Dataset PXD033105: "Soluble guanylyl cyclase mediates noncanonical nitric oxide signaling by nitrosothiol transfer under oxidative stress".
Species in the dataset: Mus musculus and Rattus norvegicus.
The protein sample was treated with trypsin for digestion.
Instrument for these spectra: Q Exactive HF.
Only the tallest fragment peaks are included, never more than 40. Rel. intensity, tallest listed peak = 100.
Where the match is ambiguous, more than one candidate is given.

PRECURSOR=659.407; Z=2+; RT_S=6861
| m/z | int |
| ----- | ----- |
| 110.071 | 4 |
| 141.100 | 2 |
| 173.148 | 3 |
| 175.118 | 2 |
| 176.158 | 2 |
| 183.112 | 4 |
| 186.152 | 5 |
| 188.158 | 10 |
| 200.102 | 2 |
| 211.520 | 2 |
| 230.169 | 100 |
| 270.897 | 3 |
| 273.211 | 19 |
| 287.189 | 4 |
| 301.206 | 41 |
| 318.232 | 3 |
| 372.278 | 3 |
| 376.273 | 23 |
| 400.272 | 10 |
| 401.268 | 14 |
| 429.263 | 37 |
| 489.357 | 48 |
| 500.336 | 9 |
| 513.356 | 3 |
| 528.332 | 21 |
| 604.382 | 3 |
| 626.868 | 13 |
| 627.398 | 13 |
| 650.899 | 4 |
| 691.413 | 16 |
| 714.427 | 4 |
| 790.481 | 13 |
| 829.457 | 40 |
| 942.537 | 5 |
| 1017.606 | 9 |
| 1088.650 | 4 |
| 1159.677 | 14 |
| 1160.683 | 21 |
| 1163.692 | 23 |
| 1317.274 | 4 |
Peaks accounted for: 376.273 y1 +K[+229.1629], 489.357 y2 +I, 604.382 y3 +D, 691.413 y4 +S, 1017.606 y7 +VNL, 301.206 b1 +[+229.1629]-A, 400.272 b2 +V, 627.398 b4 +NL, 714.427 b5 +S, 829.457 b6 +D, 942.537 b7 +I, 273.211 a1, 372.278 a2, 650.899 prec-NH3++, 230.169 intact tag
What it could be:
#1 [+229.1629]-AVNLSDIK[+229.1629] 99%
Modifications: a TMT 6/10/11-plex tag on the N-terminus and a TMT 6/10/11-plex tag on K8 | Elemental formula: C53[13C]8H106N12[15N]2O17 | Calculated monoisotopic mass: 1316.8069 Da | Backbone bonds with an ion: 6 of 7 | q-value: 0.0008 | Neutral mass: 1316.799 Da | Stretches of unproven order: N3-L4